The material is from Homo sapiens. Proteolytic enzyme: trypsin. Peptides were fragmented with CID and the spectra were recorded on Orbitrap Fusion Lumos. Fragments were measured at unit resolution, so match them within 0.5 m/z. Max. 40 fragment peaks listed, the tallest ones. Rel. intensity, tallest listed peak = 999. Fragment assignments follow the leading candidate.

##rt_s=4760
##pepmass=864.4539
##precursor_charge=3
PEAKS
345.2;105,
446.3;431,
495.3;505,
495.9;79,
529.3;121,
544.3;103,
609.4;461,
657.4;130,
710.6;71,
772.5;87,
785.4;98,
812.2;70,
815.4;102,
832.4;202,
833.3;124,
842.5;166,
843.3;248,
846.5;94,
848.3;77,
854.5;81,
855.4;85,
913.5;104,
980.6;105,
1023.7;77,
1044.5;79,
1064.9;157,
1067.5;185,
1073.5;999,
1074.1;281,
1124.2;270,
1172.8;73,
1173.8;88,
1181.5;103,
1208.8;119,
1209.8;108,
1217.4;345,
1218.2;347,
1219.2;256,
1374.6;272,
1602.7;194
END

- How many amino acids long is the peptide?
  19 residues.

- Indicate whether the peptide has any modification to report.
  Yes; a TMT 6/10/11-plex tag on the N-terminus and a TMT 6/10/11-plex tag on K13.

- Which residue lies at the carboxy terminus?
  Arginine [R].

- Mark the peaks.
  345.2 = b1; 446.3 = y4; 495.3 = y7²⁺; 529.3 = b3; 609.4 = y9²⁺; 657.4 = b4; 710.6 = y11²⁺; 785.4 = b5; 913.5 = b6; 980.6 = b13²⁺; 1023.7 = y16-NH3²⁺; 1044.5 = b7; 1067.5 = y17²⁺; 1073.5 = b15²⁺; 1124.2 = y18²⁺; 1173.8 = b17²⁺; 1374.6 = b10; 1602.7 = b12

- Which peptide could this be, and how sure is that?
  [TMT6plex]-DLAQQQMQSDLDK[TMT6plex]ADLSAR (0.99)

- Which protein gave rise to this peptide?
  Rootletin (CROCC, Q5TZA2), residues 380 to 398.

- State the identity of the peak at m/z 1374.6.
  The signal at m/z 1374.6 corresponds to b10, namely the first 10 residues (DLAQQQMQSD), charge 1+.

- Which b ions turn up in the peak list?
  b1, b3, b4, b5, b6, b7, b10, b12, b13, b15 and b17.

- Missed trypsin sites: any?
  Uncut after K13; total 1.